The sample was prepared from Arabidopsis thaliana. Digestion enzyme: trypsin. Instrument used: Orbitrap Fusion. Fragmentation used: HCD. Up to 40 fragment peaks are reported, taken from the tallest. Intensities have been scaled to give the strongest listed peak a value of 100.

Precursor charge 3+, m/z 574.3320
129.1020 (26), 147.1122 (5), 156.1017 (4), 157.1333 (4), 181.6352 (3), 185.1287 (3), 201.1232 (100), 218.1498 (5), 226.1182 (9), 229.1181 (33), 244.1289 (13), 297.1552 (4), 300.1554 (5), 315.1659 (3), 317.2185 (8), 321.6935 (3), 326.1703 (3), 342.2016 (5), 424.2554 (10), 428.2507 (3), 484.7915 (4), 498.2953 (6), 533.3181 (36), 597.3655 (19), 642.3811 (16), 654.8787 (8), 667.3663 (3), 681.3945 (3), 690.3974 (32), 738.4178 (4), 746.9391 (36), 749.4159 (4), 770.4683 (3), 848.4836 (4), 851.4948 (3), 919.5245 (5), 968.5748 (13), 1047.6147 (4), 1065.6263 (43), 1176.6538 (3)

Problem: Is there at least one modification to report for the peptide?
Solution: No, none to report.

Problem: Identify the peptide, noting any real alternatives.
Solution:
  DILADKPPTKPLDVAK (99%)

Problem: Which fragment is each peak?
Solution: 147.1122 -> y1+, 218.1498 -> y2+, 317.2185 -> y3+, 642.3811 -> y6+, 321.6935 -> y6++, 770.4683 -> y7+, 968.5748 -> y9+, 484.7915 -> y9++, 1065.6263 -> y10+, 533.3181 -> y10++, 597.3655 -> y11++, 654.8787 -> y12++, 690.3974 -> y13++, 746.9391 -> y14++, 498.2953 -> y14+++, 229.1181 -> b2+, 342.2016 -> b3+, 1176.6538 -> b11+, 129.1020 -> y1-H2O+, 1047.6147 -> y10-H2O+, 681.3945 -> y13-H2O++, 201.1232 -> a2+, 157.1333 -> internal LA-CO, 185.1287 -> internal LA, 244.1289 -> internal DK, 300.1554 -> internal LAD, 315.1659 -> internal ADK, 326.1703 -> internal PLD, 424.2554 -> internal KPPT, 428.2507 -> internal LADK